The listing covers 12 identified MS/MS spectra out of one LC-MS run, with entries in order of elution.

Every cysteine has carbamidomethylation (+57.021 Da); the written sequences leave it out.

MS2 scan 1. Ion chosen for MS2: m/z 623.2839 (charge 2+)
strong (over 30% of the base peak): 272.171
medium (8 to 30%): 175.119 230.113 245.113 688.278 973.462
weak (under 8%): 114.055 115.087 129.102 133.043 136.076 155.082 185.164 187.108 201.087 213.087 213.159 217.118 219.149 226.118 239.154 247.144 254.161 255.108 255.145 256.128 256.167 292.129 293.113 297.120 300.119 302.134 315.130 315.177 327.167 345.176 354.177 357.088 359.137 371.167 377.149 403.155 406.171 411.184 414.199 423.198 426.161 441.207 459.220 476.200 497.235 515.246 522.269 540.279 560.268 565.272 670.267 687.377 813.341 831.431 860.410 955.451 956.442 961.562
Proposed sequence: NASVSVPDSSGPE 99%
Elemental formula: C50H80N14O23 | Explained intensity: 16% | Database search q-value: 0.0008 | Precursor neutral mass: 1244.553 Da
Fragment annotation:
245.11	y2
255.11	b3-H2O
300.12	int PDS
302.13	y3
345.18	int ASVS
354.18	b4-H2O
441.21	b5-H2O
459.22	b5
476.20	y5
540.28	b6-H2O
670.27	y7-H2O
688.28	y7

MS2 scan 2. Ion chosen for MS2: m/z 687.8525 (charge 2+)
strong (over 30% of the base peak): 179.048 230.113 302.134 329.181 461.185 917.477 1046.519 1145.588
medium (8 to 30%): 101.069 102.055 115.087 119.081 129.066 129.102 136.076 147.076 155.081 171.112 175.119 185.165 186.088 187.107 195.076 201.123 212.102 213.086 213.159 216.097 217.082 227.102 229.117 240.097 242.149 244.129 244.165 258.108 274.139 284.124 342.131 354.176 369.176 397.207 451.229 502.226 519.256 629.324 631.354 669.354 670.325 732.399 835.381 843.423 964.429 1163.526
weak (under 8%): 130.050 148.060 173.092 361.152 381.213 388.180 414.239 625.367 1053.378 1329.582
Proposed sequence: TQVEGQTTNLQR 99%
Elemental formula: C55H95N19O22 | Explained intensity: 40% | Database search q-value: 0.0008 | Precursor neutral mass: 1373.690 Da
Fragment annotation:
101.07	imm. Q
102.06	imm. E
175.12	y1
212.10	b2-H2O
213.09	b2-NH3
230.11	b2
329.18	b3
388.18	int GQTT
631.35	y5
732.40	y6
843.42	y7-NH3
917.48	y8
1046.52	y9
1145.59	y10

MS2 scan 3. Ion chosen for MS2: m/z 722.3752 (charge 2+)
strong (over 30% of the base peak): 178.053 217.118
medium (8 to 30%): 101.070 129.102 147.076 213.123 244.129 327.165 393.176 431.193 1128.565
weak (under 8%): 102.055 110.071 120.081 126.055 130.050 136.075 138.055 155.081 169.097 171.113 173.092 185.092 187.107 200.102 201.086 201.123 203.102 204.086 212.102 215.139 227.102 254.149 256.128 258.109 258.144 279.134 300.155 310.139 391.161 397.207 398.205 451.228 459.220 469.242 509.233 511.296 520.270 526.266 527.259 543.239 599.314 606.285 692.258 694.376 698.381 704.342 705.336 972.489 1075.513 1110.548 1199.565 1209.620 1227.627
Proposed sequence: EAAQKAVNSATGVPT 90%
Elemental formula: C60H102N18O23 | Explained intensity: 33% | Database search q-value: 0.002 | Precursor neutral mass: 1442.736 Da
Fragment annotation:
101.07	imm. Q
102.06	a1
173.09	a2
201.09	b2
217.12	y2
244.13	a3
254.15	int GVP
258.14	int TGV
398.21	b8-NH3++
599.31	b6
698.38	b7
1110.55	b12-H2O
1128.57	b12
1209.62	b13-H2O
1227.63	b13

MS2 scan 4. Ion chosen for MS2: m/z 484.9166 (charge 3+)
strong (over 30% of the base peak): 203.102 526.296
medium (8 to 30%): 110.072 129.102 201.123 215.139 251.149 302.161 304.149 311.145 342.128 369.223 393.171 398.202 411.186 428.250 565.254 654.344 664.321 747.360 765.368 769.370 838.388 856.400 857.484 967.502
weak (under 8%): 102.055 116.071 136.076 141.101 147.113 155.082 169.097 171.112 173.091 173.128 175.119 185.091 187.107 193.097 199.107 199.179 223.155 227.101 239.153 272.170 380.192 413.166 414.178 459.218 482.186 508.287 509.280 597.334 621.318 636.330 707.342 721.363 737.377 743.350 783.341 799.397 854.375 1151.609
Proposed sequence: KVEAPEDSAPPGQK 90%
Elemental formula: C62H101N17O23 | Explained intensity: 30% | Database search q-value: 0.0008 | Precursor neutral mass: 1451.728 Da
Fragment annotation:
102.06	imm. E
129.10	y1-H2O
147.11	y1
342.13	int PED
380.19	int PPGQ
413.17	int APED
428.25	b4
526.30	y5
597.33	y6
636.33	b6-H2O
654.34	b6
769.37	b7
799.40	y8
838.39	b8-H2O
856.40	b8

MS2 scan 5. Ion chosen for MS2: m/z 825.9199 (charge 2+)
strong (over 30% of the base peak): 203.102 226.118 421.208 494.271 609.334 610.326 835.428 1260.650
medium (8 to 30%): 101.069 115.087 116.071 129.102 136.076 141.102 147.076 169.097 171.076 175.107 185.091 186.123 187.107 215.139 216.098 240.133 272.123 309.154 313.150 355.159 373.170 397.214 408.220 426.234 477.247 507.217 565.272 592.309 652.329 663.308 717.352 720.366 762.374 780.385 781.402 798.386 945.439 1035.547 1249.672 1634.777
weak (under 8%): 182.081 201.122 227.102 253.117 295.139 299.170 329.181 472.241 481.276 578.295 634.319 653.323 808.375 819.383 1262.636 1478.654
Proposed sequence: TTSTPQSLPEPPNGKP 90%
Elemental formula: C71H115N19O26 | Explained intensity: 51% | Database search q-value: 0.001 | Precursor neutral mass: 1649.825 Da
Fragment annotation:
101.07	imm. Q
116.07	y1
175.11	a2
185.09	b2-H2O
203.10	b2
272.12	b3-H2O
295.14	int PQS-H2O
309.15	int PPN
313.15	int PQS
329.18	int QSL
373.17	b4-H2O
421.21	int PEPP
426.23	int PQSL
494.27	int PPNGK
592.31	y6-NH3
609.33	y6
652.33	int PQSLPE
720.37	y7-H2O
835.43	y8
1035.55	y10
1260.65	y12

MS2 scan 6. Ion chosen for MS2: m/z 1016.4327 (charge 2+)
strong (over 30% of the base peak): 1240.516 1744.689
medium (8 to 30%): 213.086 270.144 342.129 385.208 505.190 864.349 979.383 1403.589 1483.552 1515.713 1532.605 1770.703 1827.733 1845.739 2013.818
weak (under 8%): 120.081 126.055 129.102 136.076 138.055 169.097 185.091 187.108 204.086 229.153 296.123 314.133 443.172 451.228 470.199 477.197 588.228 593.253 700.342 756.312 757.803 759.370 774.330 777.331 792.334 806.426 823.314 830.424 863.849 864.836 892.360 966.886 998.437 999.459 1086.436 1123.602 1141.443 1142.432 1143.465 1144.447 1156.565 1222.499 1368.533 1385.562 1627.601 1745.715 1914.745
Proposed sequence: VSTPDEYPGGHDREDDGSV 99%
Elemental formula: C83H122N24O36 | Explained intensity: 72% | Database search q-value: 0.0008 | Precursor neutral mass: 2030.851 Da
Fragment annotation:
136.08	imm. Y
169.10	b2-H2O
185.09	int PD-CO
187.11	b2
213.09	int PD
270.14	b3-H2O
296.12	int TPD-H2O
314.13	int TPD
342.13	int PDE
385.21	b4
443.17	int TPDE
505.19	int PDEY
757.80	y14-H2O++
774.33	b7-H2O
777.33	y7
792.33	b7
863.85	y16-H2O++
864.35	y16-NH3++
892.36	y8
966.89	y18++
1086.44	y10
1143.47	y11
1222.50	y12-H2O
1240.52	y12
1385.56	y13-H2O
1403.59	y13
1532.61	y14
1744.69	y16
1770.70	b16
1827.73	b17
1845.74	y17
1914.75	b18

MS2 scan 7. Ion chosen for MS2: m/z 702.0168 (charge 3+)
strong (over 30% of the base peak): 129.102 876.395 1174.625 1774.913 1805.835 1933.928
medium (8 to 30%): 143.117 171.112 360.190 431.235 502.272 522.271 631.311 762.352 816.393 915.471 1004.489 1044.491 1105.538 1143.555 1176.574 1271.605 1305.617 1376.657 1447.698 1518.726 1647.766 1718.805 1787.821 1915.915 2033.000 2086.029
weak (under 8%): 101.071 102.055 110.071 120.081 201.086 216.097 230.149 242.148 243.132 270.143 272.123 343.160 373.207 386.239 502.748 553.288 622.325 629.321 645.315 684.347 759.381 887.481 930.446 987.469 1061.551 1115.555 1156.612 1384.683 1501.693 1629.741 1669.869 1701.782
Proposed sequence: AVKSAEAAAEATKNMEAGAGRA 99%
Elemental formula: C85H146N28O32S | Explained intensity: 61% | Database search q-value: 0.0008 | Precursor neutral mass: 2103.029 Da
Fragment annotation:
102.06	imm. E
143.12	a2
171.11	b2
201.09	int AE
230.15	int TK
272.12	int AEA
343.16	int AEAA
386.24	b4
431.24	y5
502.27	y6
502.75	y10++
631.31	y7
645.32	y20+++
762.35	y8
876.40	y9
987.47	y10-NH3
1004.49	y10
1105.54	y11
1176.57	y12
1305.62	y13
1376.66	y14
1447.70	y15
1501.69	y16-NH3
1518.73	y16
1647.77	y17
1701.78	y18-NH3
1718.81	y18
1787.82	y19-H2O
1805.84	y19
1915.92	y20-H2O
1933.93	y20
2033.00	y21

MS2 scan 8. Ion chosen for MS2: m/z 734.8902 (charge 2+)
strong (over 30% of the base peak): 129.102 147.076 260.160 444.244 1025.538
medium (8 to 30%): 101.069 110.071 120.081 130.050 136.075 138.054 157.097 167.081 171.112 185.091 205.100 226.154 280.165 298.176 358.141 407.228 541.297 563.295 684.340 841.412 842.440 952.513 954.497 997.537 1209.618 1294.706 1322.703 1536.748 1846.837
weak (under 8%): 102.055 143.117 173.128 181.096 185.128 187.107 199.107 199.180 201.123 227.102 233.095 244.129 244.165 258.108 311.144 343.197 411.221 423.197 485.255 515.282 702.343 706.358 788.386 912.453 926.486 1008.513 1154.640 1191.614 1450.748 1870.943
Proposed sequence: LLDNRNDLAPSLQ 90%
Elemental formula: C62H105N19O22 | Explained intensity: 57% | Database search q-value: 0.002 | Precursor neutral mass: 1467.766 Da
Fragment annotation:
101.07	imm. Q
130.05	y1-NH3
147.08	y1
157.10	int PS-CO
167.08	int PS-H2O
173.13	int SL-CO
185.09	int PS
185.13	int LA
199.18	a2
201.12	int SL
260.16	y2
280.17	int PSL-H2O
298.18	int PSL
444.24	y4
515.28	y5
841.41	b7
954.50	b8
997.54	a9
1008.51	b9-NH3
1025.54	b9
1191.61	b11-H2O
1209.62	b11
1294.71	a12
1322.70	b12

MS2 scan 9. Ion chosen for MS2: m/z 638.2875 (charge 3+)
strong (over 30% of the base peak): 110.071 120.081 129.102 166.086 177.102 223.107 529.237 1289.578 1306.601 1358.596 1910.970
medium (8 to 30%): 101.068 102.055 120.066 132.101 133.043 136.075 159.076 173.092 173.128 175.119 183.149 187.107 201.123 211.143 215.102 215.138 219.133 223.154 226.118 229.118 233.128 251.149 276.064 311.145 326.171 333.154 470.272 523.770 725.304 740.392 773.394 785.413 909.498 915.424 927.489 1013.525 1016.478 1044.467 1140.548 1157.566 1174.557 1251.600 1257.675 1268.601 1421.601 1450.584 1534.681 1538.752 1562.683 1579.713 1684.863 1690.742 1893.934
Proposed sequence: DVVRKEAESCDCLQGF 99%
Elemental formula: C78H125N23O29S2 | Explained intensity: 35% | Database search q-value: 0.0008 | Precursor neutral mass: 1911.841 Da
Fragment annotation:
102.06	imm. E
120.08	imm. F
133.04	imm. C(cam)
166.09	y1
187.11	a2
215.10	b2
223.11	y2
333.15	y3-H2O
470.27	b4
725.30	b12++
927.49	b8
1174.56	b10
1289.58	b11
1562.68	b13
1690.74	b14

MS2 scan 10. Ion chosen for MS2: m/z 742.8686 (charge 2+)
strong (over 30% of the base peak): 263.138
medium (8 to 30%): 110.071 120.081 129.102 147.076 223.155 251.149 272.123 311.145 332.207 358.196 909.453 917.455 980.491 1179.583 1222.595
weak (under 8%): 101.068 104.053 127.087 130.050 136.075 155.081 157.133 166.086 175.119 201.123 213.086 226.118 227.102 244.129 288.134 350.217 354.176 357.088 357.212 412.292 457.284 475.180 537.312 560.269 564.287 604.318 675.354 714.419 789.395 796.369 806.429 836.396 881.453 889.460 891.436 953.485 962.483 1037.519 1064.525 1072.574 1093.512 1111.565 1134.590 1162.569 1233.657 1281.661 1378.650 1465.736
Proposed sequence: ASFPQQHLAGGQPF 99%
Elemental formula: C68H97N19O19 | Explained intensity: 50% | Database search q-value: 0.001 | Precursor neutral mass: 1483.723 Da
Fragment annotation:
110.07	imm. H
120.08	imm. F
166.09	y1
223.16	int HL-CO
226.12	int PQ
251.15	int HL
263.14	y2
288.13	b3-H2O
354.18	int PQQ
604.32	int PQQHL
675.35	int PQQHLA
796.37	b7
891.44	b8-H2O
909.45	b8
962.48	b9-H2O
980.49	b9
1037.52	b10
1162.57	y11-NH3
1179.58	y11
1222.60	b12

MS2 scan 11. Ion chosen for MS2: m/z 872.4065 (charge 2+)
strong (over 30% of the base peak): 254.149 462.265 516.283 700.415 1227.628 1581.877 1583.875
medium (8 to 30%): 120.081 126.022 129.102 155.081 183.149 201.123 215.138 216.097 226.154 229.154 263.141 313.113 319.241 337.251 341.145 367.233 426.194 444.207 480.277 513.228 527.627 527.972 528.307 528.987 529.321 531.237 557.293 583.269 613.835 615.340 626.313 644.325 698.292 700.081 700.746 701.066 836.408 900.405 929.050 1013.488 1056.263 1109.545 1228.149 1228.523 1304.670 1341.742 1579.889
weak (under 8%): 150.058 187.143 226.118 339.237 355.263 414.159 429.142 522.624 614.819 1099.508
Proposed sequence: ESSQVDPGADLEPGVLM 90%
Elemental formula: C73H118N18O29S | Explained intensity: 11% | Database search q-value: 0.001 | Precursor neutral mass: 1742.798 Da
Fragment annotation:
150.06	y1
263.14	y2
414.16	b4-H2O
513.23	b5-H2O
516.28	y5
531.24	b5
1228.52	b12

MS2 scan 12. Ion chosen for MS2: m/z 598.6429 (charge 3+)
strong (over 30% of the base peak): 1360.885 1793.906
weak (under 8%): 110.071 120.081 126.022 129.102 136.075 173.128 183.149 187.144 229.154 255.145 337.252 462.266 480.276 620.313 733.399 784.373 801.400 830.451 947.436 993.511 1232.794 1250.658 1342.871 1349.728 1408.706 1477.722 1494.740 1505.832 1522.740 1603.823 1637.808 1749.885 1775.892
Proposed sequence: [Acetyl]-MDRVTRYPIFSNPR 99%
Elemental formula: C79H124N24O22S | Explained intensity: 66% | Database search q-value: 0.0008 | Precursor neutral mass: 1792.907 Da
Fragment annotation:
120.08	imm. F
136.08	imm. Y
255.15	y2-NH3
620.31	y5
733.40	y6
784.37	b6-NH3
801.40	b6
830.45	y7
947.44	b7-NH3
993.51	y8
1250.66	y10
1349.73	y11
1408.71	b11
1494.74	a12
1505.83	y12
1522.74	b12
1603.82	y13-NH3
1793.91	precursor

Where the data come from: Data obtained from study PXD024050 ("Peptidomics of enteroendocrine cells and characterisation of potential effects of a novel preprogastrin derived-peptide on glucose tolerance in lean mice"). Sample species: Mus musculus. No digest: the peptides were measured without adding a protease. Analysis was carried out on Q Exactive.